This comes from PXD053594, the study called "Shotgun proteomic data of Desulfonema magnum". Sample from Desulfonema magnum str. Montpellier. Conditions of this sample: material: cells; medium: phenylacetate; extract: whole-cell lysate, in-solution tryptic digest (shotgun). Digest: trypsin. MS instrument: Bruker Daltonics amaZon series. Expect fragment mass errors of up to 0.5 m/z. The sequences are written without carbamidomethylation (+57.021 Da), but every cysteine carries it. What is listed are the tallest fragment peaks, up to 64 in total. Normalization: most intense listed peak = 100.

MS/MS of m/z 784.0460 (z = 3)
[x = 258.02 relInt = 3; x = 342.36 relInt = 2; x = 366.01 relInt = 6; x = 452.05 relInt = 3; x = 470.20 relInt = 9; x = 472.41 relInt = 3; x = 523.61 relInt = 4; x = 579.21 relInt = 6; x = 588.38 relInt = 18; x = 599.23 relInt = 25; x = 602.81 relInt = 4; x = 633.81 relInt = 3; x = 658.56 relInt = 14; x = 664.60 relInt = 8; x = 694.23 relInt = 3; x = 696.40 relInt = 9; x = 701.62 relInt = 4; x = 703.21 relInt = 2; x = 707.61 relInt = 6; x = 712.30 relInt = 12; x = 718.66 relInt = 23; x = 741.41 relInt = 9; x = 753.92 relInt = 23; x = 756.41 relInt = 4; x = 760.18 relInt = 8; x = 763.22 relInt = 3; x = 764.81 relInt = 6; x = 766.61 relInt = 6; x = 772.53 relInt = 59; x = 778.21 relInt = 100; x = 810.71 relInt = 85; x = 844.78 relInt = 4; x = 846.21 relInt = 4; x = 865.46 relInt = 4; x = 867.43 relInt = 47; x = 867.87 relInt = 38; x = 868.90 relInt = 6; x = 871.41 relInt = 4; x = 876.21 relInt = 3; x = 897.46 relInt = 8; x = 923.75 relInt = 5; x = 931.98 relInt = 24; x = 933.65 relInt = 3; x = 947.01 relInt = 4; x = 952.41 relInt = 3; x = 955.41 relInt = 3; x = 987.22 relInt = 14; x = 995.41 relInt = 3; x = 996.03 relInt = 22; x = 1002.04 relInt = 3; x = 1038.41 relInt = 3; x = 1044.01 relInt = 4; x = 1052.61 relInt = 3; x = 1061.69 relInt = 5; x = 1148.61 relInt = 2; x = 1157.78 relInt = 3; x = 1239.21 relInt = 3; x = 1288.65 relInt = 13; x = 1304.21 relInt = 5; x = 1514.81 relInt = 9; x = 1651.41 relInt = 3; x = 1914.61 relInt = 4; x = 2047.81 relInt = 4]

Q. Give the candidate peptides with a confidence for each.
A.
#1 ETEQELNAFIEEWKETPEK	99%

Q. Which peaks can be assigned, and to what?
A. precursor-H2O³⁺ at 778.21; b13²⁺ or y13²⁺ at 810.71; y14²⁺ at 867.43; b5-H2O at 599.23; y15²⁺ at 931.98; y12²⁺ at 753.92; y11²⁺ at 718.66; y16²⁺ at 996.03; y9²⁺ or b10²⁺ at 588.38; y16-H2O³⁺ at 658.56; y16-H2O²⁺ at 987.22; y10 at 1288.65; b6-H2O at 712.30; y18³⁺ at 741.41; b4-H2O at 470.20; b8-H2O at 897.46; y16³⁺ at 664.60; y17³⁺ at 707.61; b14-H2O²⁺ at 865.46; y2-H2O at 258.02